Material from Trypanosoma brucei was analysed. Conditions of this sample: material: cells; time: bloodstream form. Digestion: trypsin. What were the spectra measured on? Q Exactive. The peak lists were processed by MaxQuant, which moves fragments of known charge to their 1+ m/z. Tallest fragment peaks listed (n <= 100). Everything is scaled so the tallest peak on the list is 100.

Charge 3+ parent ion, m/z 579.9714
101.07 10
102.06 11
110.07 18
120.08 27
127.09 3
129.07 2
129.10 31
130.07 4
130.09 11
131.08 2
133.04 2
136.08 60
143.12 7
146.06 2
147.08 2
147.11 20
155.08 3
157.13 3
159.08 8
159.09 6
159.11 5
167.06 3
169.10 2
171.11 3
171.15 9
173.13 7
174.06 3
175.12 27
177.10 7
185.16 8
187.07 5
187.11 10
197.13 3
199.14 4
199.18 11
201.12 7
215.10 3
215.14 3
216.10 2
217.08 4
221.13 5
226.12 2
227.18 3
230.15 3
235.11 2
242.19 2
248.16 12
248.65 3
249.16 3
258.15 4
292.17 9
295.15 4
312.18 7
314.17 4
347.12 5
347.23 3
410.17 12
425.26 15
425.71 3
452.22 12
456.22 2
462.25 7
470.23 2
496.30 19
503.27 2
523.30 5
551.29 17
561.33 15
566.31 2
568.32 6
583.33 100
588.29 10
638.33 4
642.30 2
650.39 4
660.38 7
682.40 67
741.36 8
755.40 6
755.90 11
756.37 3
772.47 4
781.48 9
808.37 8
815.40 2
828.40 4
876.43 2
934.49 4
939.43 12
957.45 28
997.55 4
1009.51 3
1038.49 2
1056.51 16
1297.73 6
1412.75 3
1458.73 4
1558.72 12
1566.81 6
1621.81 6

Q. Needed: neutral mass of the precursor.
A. In daltons, 1736.892, from (m/z − 1.00728) × 3.

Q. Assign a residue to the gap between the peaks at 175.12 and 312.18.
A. The distance between the peaks is 137.06, which fits the residue mass of histidine (H), 137.06.

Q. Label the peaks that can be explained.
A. 175.12 = y1; 312.18 = y2; 425.26 = y3; 496.30 = y4; 248.65 = y4²⁺; 583.33 = y5; 292.17 = y5²⁺; 682.40 = y6; 997.55 = y9; 187.11 = b2; 452.22 = b4; 551.29 = b5; 741.36 = b6; 828.40 = b7; 957.45 = b8; 1056.51 = b9; 295.15 = y2-NH3; 1621.81 = y14-NH3; 169.10 = b2-H2O; 939.43 = b8-H2O; 1038.49 = b9-H2O; 159.11 = a2; 523.30 = a5; 131.08 = internal-SA-CO; 159.08 = internal-SA; 171.15 = internal-VV-CO; 199.14 = internal-VV; 216.10 = internal-SQ; 217.08 = internal-SE; 258.15 = internal-VSA; 101.07 = immonium Q; 102.06 = immonium E; 110.07 = immonium H; 159.09 = immonium W

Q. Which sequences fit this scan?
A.
  VSQHVW(kyn)SEVVSALHR, 0.90

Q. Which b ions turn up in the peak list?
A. b2, b4, b5, b6, b7, b8 and b9.

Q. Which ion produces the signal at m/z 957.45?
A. The signal at m/z 957.45 corresponds to b8, namely the first 8 residues (VSQHVWSE), charge 1+.

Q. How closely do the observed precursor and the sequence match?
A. The error is -2.0 ppm relative to the theoretical m/z of 579.9725.

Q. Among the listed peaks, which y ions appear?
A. y1, y2, y3, y4, y5, y6 and y9.